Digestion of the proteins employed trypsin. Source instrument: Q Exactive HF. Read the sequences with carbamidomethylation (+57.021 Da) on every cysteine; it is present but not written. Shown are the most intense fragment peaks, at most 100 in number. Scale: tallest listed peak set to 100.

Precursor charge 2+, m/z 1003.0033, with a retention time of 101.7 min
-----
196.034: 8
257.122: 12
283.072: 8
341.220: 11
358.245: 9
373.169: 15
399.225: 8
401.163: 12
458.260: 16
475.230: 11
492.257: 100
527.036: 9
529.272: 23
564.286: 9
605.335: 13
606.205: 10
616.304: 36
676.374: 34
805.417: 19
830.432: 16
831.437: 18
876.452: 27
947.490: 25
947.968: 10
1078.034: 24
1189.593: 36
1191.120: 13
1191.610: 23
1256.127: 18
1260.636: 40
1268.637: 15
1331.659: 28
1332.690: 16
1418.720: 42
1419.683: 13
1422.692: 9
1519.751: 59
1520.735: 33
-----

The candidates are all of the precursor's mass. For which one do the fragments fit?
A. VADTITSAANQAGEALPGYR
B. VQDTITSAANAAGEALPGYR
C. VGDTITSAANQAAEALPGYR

C, namely VGDTITSAANQAAEALPGYR. b and y ions that find a matching peak: 5 for A, 6 for B and 12 for C.

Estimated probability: 0.99
Annotation:
mz,ion
492.257,y_4
1519.751,y_15
1418.720,y_14
1260.636,y_12
1189.593,y_11
676.374,y_6
1331.659,y_13
876.452,y_8
947.490,y_9
529.272,y_10-H2O++
805.417,y_7
373.169,b_4
605.335,y_5
257.122,internal-AAN
475.230,y_4-NH3